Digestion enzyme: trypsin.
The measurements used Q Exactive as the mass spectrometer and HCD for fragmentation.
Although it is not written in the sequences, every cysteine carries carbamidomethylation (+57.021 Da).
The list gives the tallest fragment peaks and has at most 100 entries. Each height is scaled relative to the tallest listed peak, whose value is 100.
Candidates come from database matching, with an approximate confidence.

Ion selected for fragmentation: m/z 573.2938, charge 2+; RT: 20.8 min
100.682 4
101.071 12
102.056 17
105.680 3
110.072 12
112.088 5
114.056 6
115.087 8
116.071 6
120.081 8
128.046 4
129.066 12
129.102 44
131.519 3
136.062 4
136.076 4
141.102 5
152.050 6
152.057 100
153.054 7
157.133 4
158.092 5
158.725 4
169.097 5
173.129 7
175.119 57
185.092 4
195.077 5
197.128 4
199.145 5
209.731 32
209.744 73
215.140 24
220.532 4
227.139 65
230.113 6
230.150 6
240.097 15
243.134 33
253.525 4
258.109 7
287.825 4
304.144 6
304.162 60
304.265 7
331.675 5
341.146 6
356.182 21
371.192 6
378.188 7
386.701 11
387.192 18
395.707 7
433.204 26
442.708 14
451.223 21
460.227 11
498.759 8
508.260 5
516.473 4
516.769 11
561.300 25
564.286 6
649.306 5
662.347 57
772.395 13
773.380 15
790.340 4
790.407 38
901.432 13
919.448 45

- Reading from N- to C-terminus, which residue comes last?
  The residue is arginine (R).

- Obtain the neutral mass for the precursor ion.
  The value is 1144.573 Da, the product of (m/z − 1.00728) and 2.

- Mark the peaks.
  227.139: b(2), 304.162: y(2), 175.119: y(1), 662.347: y(5), 919.448: y(7), 790.407: y(6), 243.134: LE internal, 433.204: y(3), 561.300: y(4), 215.140: LE-CO internal, 356.182: b(3), 451.223: y(7)-H2O 2+, 387.192: y(6)-NH3 2+, 102.056: immonium E, 240.097: EQ-H2O internal, 773.380: y(6)-NH3, 901.432: y(7)-H2O, 772.395: y(6)-H2O, 101.071: immonium Q, 386.701: y(6)-H2O 2+, 460.227: y(7) 2+, 516.769: y(8) 2+, 395.707: y(6) 2+, 258.109: EQ internal, 114.056: b(1), 230.113: QT internal, 371.192: LEQ internal, 564.286: precursor-H2O 2+, 230.150: TK internal, 158.092: y(1)-NH3, 331.675: y(5) 2+, 112.088: immonium R-NH3, 199.145: a(2), 508.260: y(8)-NH3 2+

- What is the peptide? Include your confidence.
  1. (ac)-ALEQTKEER | 0.99

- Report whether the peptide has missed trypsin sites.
  Cleavage was missed after K6, for a total of 1.